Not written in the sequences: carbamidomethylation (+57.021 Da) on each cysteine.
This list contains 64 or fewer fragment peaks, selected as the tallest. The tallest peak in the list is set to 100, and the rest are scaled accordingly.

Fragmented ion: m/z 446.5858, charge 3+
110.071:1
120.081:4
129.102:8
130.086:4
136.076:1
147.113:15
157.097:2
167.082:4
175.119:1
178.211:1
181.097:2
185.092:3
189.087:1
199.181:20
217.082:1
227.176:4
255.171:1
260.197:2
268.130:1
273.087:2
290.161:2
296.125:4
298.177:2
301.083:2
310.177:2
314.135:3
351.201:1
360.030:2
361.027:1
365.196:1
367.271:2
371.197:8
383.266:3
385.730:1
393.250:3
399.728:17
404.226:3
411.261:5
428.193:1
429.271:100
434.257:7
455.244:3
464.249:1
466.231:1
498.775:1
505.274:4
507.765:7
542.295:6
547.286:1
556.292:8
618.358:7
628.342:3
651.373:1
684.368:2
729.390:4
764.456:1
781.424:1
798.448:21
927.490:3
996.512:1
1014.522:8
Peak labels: none made
Peptide candidates: unknown

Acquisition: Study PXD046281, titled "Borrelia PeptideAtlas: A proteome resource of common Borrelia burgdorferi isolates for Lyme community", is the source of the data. This sample is of Borreliella burgdorferi origin. The sample: run type: fraction series; strain: B31-5A4; extract: total proteome, high pH reversed-phase fractionation; fraction: fraction 9.